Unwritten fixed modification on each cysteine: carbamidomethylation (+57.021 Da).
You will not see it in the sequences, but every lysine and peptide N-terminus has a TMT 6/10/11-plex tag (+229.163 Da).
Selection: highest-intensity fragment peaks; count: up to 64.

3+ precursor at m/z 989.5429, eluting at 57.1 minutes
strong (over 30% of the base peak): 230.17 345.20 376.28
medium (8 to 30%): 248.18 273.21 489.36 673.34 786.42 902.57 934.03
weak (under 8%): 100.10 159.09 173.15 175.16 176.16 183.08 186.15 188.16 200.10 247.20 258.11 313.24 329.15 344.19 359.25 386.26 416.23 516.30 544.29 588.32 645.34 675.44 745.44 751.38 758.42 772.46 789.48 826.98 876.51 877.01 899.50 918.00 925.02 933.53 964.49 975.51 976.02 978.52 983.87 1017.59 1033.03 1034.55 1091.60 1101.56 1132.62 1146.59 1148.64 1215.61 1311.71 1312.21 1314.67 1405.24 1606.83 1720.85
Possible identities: {"N[Deamidated]AQEILSDNVYKDDLNWLK": "secure"}
Calculated mass: 2965.6005 Da
Bonds covered: 17 of 18
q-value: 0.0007
From protein: Nebulin (Neb, A0A571BF58)
Assignments: imm(W) = 159.09, int(AQ) = 200.10, intact tag = 230.17, int(QE) = 258.11, int(AQE) = 329.15, b1 = 345.20, y1-NH3 = 359.25, y1 = 376.28, b2 = 416.23, y2 = 489.36, a3 = 516.30, b3 = 544.29, int(KDD) = 588.32, a4 = 645.34, b4 = 673.34, y3 = 675.44, y8++ = 745.44, int(YKDD) = 751.38, a5 = 758.42, y4-NH3 = 772.46, b5 = 786.42, y4 = 789.48, y9++ = 826.98, y10++ = 876.51, y10++ 13C = 877.01, b6 = 899.50, y5 = 902.57, b12++ = 918.00, y11-NH3++ = 925.02, y11++ = 933.53, y11++ 13C = 934.03, b13++ = 975.51, b13++ 13C = 976.02, parent-NH3+++ = 983.87, y6 = 1017.59, b14++ = 1033.03, b8 = 1101.56, y7 = 1132.62, b16++ = 1146.59, b9 = 1215.61, y18++ = 1311.71, y18++ 13C = 1312.21, b10 = 1314.67

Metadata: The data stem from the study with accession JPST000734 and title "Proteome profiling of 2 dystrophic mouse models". The specimen is from Mus musculus. Recorded for this sample: strain: C57BL/6 background; material: tibialis anterior muscle; health: mixed: healthy and Duchenne muscular dystrophy models; multiplexed genotypes: wild type, mdx, mdx52 (3 mice each); fraction: IEF fraction 11. Peptides were produced with trypsin as the protease. Instrument: Q Exactive, HCD.